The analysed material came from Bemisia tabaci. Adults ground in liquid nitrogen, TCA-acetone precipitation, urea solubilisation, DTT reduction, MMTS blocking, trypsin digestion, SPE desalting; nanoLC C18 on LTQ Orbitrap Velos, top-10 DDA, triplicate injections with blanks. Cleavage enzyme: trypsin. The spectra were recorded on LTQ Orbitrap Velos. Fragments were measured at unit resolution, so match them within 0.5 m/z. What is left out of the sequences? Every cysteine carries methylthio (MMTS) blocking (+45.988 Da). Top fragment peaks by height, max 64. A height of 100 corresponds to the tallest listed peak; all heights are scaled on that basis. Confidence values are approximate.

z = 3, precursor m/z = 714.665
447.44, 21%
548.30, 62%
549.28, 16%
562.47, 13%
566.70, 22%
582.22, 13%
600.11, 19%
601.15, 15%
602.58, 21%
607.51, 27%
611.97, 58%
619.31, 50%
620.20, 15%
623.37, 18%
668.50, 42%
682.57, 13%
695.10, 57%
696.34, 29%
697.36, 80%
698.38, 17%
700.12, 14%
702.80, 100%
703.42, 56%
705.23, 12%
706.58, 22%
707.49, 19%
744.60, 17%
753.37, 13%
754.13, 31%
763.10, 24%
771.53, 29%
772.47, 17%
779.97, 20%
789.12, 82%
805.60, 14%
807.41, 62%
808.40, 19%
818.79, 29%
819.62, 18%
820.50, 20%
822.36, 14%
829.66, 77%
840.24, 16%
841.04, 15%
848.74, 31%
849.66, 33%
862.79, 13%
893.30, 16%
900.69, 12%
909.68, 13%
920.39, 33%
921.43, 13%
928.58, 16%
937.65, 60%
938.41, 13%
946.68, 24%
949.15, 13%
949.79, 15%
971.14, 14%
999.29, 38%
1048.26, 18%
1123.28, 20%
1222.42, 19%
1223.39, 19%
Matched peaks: 548.30 = y5, 549.28 = y5 isotope, 562.47 = b10²⁺, 566.70 = y11²⁺, 582.22 = b5-H2O, 600.11 = b5, 602.58 = y12²⁺, 611.97 = b11²⁺, 619.31 = y6, 620.20 = y6 isotope, 668.50 = b12²⁺, 702.80 = b13-H2O²⁺, 789.12 = b15-H2O²⁺, 807.41 = y8, 808.40 = y8 isotope, 848.74 = b16²⁺, 920.39 = y9, 921.43 = y9 isotope, 946.68 = y18²⁺, 1123.28 = b10, 1222.42 = b11
Sequence: TCSCLLPEALVLSTATQDGK, probable
Modified residues: only the fixed ones
Elemental formula: C88H152N22O31S4
Organism: Bemisia tabaci
Precursor neutral mass: 2140.973 Da